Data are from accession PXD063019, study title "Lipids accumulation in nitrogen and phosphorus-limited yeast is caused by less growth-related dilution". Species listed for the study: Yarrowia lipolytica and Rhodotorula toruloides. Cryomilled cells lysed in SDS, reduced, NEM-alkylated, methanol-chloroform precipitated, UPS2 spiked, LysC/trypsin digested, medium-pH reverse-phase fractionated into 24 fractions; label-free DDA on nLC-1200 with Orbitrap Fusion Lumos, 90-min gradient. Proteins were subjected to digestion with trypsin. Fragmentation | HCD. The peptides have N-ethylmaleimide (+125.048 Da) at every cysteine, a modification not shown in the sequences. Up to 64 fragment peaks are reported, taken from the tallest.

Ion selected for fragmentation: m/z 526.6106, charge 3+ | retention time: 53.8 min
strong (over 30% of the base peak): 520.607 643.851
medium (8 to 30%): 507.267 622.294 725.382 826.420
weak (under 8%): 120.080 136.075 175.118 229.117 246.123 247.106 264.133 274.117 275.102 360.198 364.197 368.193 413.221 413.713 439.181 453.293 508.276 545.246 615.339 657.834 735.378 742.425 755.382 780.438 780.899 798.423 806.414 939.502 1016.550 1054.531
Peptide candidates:
- QYGGRPLALDFNAR	99%
PTMs: none | Molecular formula: C70H108N22O20 | Calculated monoisotopic mass: 1576.8110 Da | Precursor mass error: -0.7 ppm | Bonds covered: 10 of 13 | Measured neutral mass: 1576.810 Da | Order not shown by the fragments: G4-R5, P6-L7, N12-A13
Ions assigned:
- 120.080: imm. F
- 136.075: imm. Y
- 175.118: y1
- 229.117: int. LD
- 264.133: a2
- 274.117: b2-18
- 275.102: b2-17
- 360.198: y3
- 368.193: y6^2+
- 413.221: b8-18^2+
- 413.713: b8-17^2+
- 507.267: y4
- 520.607: precursor-18^3+
- 545.246: b5-17
- 615.339: y11^2+
- 622.294: y5
- 643.851: y12^2+
- 657.834: b12-18^2+
- 725.382: y13^2+
- 735.378: y6
- 755.382: b7-17
- 806.414: y7
- 826.420: b8-17
- 939.502: b9-17
- 1016.550: y9
- 1054.531: b10-17